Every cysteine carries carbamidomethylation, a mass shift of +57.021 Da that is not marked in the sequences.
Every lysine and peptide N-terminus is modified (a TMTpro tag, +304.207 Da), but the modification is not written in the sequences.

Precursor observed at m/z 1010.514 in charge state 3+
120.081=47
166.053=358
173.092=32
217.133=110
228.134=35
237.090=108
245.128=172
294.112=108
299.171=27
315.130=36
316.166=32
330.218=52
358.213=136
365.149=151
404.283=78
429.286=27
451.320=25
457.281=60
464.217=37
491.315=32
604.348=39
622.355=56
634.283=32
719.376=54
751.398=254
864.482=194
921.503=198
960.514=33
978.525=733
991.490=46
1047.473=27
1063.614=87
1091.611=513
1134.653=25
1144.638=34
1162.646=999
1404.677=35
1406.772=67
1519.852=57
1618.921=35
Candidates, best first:
1) VSMELGGLAPFIVFDSANVDQAVAGAM(+15.99), probability 99%
PTMs: oxidation on M27
Calculated monoisotopic mass: 3028.5210 Da
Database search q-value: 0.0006
Protein match: Succinate-semialdehyde dehydrogenase, mitochondrial (Aldh5a1, P51650)
Location: 291-317
Protein's organism: Rattus norvegicus
Neutral mass: 3028.520 Da
Ion assignments: 120.08 -> imm. F, 166.05 -> y1, 173.09 -> y2-CH4SO, 217.13 -> internal PF-CO, 228.13 -> internal LGG, 237.09 -> y2, 245.13 -> internal PF, 294.11 -> y3, 299.17 -> internal QAV, 315.13 -> internal DQA, 316.17 -> internal APF, 358.21 -> internal PFI, 365.15 -> y4, 404.28 -> b1, 457.28 -> internal PFIV, 464.22 -> y5, 491.32 -> b2, 604.35 -> b3-H2O, 622.36 -> b3, 719.38 -> internal PFIVFD, 751.40 -> b4, 864.48 -> b5, 921.50 -> b6, 960.51 -> b7-H2O, 978.53 -> b7, 1063.61 -> a8, 1091.61 -> b8, 1134.65 -> a9, 1144.64 -> b9-H2O, 1162.65 -> b9, 1406.77 -> b11, 1519.85 -> b12, 1618.92 -> b13

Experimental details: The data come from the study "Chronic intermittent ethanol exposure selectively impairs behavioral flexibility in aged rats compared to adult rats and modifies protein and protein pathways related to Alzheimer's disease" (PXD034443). The origin of the sample is Rattus norvegicus. Recorded for this sample: material: hippocampus; time: young adult (8 weeks old at start); tmt mix: ethanol gavage and water gavage rats; fraction: 8. Proteins were digested with trypsin. The instrument in this experiment was Q Exactive HF.